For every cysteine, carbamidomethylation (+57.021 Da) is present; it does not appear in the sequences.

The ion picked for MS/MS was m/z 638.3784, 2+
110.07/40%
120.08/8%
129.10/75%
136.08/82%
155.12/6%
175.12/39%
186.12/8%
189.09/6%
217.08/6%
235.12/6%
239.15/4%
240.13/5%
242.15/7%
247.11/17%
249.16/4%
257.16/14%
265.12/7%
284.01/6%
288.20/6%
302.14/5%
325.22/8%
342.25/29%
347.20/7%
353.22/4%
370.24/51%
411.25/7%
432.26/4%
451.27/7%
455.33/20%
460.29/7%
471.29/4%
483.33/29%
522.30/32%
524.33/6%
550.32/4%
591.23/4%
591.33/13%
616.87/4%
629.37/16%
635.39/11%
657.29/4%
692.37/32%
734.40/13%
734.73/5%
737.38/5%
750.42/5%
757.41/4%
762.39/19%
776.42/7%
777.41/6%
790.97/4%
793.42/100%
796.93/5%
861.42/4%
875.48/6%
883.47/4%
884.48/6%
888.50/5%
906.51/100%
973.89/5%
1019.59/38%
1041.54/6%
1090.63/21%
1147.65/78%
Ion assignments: 175.12 (y1 +R) | 347.20 (y3 +AT) | 460.29 (y4 +L) | 591.33 (y5 +M) | 692.37 (y6 +T) | 793.42 (y7 +T) | 906.51 (y8 +L) | 1019.59 (y9 +I) | 1090.63 (y10 +A) | 1147.65 (y11 +G) | 186.12 (b2 +KG) | 257.16 (b3 +A) | 370.24 (b4 +I) | 483.33 (b5 +L) | 888.50 (y8-H2O) | 239.15 (b3-H2O) | 240.13 (b3-NH3) | 353.22 (b4-NH3) | 342.25 (a4) | 455.33 (a5) | 629.37 (precursor-H2O^2) | 242.15 (GAI internal)
Sequence: KGAILTTMLATR
Assignment confidence: high, 99%
Chemical formula: C55H102N16O16S | Theoretical neutral mass: 1274.7380 Da | Error: +3.3 ppm | Matched intensity: 57% | Observed mass: 1274.742 Da

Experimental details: The material is from Homo sapiens. Fragmented by HCD.